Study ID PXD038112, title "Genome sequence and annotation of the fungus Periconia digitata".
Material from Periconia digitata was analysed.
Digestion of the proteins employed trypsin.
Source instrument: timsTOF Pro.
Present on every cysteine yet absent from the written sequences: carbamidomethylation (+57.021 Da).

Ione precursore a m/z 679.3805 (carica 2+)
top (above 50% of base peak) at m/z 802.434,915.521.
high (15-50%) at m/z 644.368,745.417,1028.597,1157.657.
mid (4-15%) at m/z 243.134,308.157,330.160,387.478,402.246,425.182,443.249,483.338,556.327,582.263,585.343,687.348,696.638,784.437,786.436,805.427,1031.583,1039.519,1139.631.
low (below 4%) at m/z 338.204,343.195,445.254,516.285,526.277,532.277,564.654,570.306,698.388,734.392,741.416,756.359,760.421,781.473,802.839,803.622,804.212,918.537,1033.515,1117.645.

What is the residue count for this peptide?
Its length is 12 residues.

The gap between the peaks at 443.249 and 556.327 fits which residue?
gap=113.078; residue=leucine or isoleucine (L/I); residue mass=113.084

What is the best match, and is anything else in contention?
TVEILGTLENLR
Confidence: 99%
Alternatives: none close

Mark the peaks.
EI internal (243.13); b3 (330.16); y3 (402.25); b4 (443.25); b5 (556.33); y5 (644.37); y6 (745.42); y7-H2O (784.44); y7 (802.43); y8 (915.52); y9 (1028.60); y10-H2O (1139.63); y10 (1157.66)

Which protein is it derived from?
Thioesterase domain-containing protein (PDIGIT_LOCUS1465, A0A9W4XQ14), residues 347 to 358.